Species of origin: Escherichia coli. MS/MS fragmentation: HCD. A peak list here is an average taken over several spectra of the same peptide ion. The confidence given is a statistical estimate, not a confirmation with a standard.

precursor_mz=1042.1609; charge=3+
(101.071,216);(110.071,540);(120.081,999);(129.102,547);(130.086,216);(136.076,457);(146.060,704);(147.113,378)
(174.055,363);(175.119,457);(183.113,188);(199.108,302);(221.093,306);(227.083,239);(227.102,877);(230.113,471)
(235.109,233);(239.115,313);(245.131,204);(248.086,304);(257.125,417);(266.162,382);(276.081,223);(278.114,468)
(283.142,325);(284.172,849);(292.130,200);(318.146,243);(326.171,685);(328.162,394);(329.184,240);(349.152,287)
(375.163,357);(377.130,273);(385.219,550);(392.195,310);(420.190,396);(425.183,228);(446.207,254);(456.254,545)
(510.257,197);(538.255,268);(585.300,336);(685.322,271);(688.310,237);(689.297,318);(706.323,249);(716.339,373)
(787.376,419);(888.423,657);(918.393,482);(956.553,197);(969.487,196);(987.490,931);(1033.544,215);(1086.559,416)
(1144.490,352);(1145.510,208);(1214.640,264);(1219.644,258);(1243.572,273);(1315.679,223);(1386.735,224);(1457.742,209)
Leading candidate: YGAGAATNPDPEVFSW(kyn)AATQVVTAMEATHK, confident, 99%
Modified residues: oxidation to kynurenine on W16
Share of listed intensity explained: 76%
Bonds covered: 21 of 29
Protein: Xylose isomerase (xylA, P00944)
Order taken from the database: Y1-G2, A6-N8, P9-D10, P11-E12, F14-W16
What each peak is: 101.071: Q immonium; 110.071: H immonium; 120.081: F immonium; 129.102: y1-H2O; 130.086: y1-NH3; 136.076: Y immonium; 147.113: y1; 199.108: int PE-CO; 221.093: b2; 227.102: int PE; 230.113: int TQ; 235.109: int FS; 239.115: int TH; 257.125: int GAGA; 266.162: y2-H2O; 278.114: int SW(kyn); 284.172: y2; 292.130: b3; 326.171: int PEV; 329.184: int TQV; 349.152: b4; 385.219: y3; 392.195: a5; 420.190: b5; 425.183: int FSW(kyn); 456.254: y4; 538.255: int PDPEV; 585.300: y5; 685.322: int PDPEVF; 688.310: b8-H2O; 689.297: b8-NH3; 706.323: b8; 716.339: y6; 787.376: y7; 888.423: y8; 918.393: b10; 969.487: y9-H2O; 987.490: y9; 1086.559: y10; 1144.490: b12; 1145.510: b12 M+1; 1214.640: y11; 1243.572: b13; 1315.679: y12; 1457.742: y14